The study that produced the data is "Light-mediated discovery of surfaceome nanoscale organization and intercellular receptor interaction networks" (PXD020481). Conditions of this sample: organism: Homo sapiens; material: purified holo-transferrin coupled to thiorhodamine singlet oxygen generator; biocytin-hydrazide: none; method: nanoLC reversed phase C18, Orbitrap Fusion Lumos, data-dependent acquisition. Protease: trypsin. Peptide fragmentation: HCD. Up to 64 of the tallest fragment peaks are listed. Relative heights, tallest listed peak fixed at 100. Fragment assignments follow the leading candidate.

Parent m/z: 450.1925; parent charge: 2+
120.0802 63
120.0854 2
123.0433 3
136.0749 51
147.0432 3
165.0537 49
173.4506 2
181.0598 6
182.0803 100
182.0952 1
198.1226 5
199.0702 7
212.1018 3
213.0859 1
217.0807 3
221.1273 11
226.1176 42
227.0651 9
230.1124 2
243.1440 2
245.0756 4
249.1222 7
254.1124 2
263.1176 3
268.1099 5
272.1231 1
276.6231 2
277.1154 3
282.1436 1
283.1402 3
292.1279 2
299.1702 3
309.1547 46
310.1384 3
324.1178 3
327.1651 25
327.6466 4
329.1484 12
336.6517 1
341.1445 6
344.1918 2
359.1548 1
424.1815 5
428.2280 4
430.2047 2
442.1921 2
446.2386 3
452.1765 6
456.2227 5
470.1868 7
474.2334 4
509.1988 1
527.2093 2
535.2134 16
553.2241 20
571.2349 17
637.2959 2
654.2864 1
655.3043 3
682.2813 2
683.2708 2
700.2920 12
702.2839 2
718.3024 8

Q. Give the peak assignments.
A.
| m/z | ion |
|---|---|
| 120.0802 | imm. F |
| 136.0749 | imm. Y |
| 182.0803 | y1 |
| 198.1226 | internal PQ-CO |
| 212.1018 | internal QT-H2O |
| 213.0859 | internal DP |
| 217.0807 | a2 |
| 221.1273 | internal TF-CO |
| 226.1176 | internal PQ |
| 227.0651 | b2-H2O |
| 230.1124 | internal QT |
| 245.0756 | b2 |
| 249.1222 | internal TF |
| 309.1547 | internal PQT-H2O |
| 324.1178 | b3-H2O |
| 327.1651 | internal PQT |
| 329.1484 | y2 |
| 341.1445 | internal DPQ |
| 442.1921 | a4 |
| 452.1765 | b4-H2O |
| 470.1868 | b4 |
| 474.2334 | internal PQTF |
| 553.2241 | b5-H2O |
| 571.2349 | b5 |
| 637.2959 | y5-H2O |
| 655.3043 | y5 |
| 700.2920 | b6-H2O |
| 718.3024 | b6 |

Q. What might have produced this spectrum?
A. {"EDPQTFY": "strong"}

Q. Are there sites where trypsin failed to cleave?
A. No.